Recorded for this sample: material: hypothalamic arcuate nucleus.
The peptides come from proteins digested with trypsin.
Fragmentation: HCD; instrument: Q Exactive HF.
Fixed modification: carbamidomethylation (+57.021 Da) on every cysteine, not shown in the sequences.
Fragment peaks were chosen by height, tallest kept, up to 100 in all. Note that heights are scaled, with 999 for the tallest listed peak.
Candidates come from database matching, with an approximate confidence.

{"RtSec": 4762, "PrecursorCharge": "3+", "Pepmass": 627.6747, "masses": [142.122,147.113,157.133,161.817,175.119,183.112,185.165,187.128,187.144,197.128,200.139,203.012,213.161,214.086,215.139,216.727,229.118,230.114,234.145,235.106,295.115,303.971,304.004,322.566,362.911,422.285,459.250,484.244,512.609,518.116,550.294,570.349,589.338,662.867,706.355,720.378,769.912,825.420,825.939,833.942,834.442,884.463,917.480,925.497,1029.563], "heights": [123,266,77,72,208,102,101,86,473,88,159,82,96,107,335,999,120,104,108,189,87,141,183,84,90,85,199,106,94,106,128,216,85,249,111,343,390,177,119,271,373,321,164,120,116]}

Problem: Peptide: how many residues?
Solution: Number of residues: 16.

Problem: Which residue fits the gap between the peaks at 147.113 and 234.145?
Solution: A residue mass of 87.032, that of serine (S), matches the observed gap of 87.032.

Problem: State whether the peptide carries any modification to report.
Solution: No.

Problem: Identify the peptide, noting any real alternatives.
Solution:
1. ITQVDFLPREVVSYSK: 99%

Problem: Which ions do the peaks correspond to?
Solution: [(187.144, "a2+"), (769.912, "y13++"), (834.442, "y14++ iso1"), (720.378, "y12++"), (215.139, "b2+"), (884.463, "y15++"), (833.942, "y14++"), (147.113, "y1+"), (662.867, "y11++"), (825.420, "y14-NH3++"), (234.145, "y2+"), (484.244, "y4+"), (197.128, "b2-H2O+"), (589.338, "y10++")]